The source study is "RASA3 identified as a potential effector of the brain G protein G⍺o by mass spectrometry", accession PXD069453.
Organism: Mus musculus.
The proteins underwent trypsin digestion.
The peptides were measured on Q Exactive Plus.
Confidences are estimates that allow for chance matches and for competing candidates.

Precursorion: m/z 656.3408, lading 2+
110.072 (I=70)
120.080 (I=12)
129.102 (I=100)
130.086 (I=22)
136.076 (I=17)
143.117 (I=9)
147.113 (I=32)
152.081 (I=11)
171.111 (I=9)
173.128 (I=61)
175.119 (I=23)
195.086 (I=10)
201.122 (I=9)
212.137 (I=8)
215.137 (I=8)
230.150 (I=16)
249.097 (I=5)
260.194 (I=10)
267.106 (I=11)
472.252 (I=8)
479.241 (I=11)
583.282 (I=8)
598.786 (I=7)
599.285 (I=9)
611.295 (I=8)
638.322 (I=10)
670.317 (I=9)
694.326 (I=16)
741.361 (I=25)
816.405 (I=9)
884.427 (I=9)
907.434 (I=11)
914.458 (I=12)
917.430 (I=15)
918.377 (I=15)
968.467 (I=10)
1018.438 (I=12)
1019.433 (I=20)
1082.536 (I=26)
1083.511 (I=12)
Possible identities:
  TKNNLASC[+57.0215]YLK	secure
Modified residues: carbamidomethylation on C8
Elemental formula: C56H94N16O18S
Theoretical neutral mass: 1310.6653 Da
Mass error: +1.4 ppm
Share of listed intensity explained: 39%
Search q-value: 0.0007
Residues whose order the peaks leave open: T1-K2, N3-L5, C8-Y9
Explained peaks:
110.072 (I=70) <?>
120.080 (I=12) <?>
129.102 (I=100) <y1-H2O>
130.086 (I=22) <y1-NH3>
136.076 (I=17) <immonium Y>
143.117 (I=9) <?>
147.113 (I=32) <y1>
152.081 (I=11) <?>
171.111 (I=9) <?>
173.128 (I=61) <?>
175.119 (I=23) <?>
195.086 (I=10) <?>
201.122 (I=9) <?>
212.137 (I=8) <b2-H2O>
215.137 (I=8) <?>
230.150 (I=16) <b2>
249.097 (I=5) <?>
260.194 (I=10) <y2>
267.106 (I=11) <?>
472.252 (I=8) <?>
479.241 (I=11) <?>
583.282 (I=8) <y4>
598.786 (I=7) <?>
599.285 (I=9) <?>
611.295 (I=8) <?>
638.322 (I=10) <?>
670.317 (I=9) <y5>
694.326 (I=16) <?>
741.361 (I=25) <y6>
816.405 (I=9) <?>
884.427 (I=9) <?>
907.434 (I=11) <?>
914.458 (I=12) <?>
917.430 (I=15) <?>
918.377 (I=15) <?>
968.467 (I=10) <?>
1018.438 (I=12) <?>
1019.433 (I=20) <?>
1082.536 (I=26) <y9>
1083.511 (I=12) <?>